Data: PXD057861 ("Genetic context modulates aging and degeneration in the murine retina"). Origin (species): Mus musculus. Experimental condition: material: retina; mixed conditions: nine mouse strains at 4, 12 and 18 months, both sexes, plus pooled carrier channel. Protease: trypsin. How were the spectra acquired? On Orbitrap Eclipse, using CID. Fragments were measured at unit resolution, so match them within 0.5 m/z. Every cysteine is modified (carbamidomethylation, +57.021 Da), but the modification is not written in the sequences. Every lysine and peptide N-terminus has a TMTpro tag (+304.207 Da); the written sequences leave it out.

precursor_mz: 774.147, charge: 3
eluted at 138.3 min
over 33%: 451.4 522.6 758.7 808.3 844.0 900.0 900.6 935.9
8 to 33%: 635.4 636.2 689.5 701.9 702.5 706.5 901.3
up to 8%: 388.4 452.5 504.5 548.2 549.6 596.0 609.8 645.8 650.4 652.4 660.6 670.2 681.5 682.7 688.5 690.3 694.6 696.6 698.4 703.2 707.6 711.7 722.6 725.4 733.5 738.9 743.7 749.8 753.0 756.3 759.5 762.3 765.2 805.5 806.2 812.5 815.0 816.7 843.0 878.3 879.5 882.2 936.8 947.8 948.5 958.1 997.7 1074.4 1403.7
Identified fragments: 451.4: y1 | 452.5: y1 M+1 | 522.6: y2 | 635.4: y3 | 652.4: b9^2 | 688.5: y4-H2O | 689.5: b4 | 701.9: b10^2 | 706.5: y4 | 707.6: y4 M+1 | 758.7: b11^2 | 805.5: y5 | 808.3: b12^2 | 816.7: y12^2 | 844.0: b13^2 | 900.0: b14^2 | 935.9: b15^2
Peptide call: LSALPQQFNVIVALAK
Reliability: good, 90%
Runners-up: none close
Mods: only the fixed ones
Formula: C96[13C]14H184N22[15N]4O27
Explained intensity: 68%
Bonds covered: 8 of 15
From protein: Nesprin-1 (Syne1, Q6ZWR6)
Location: 4643-4658
Species: Mus musculus
Observed mass: 2319.419 Da
Order taken from the database: L1-L4, P5-N9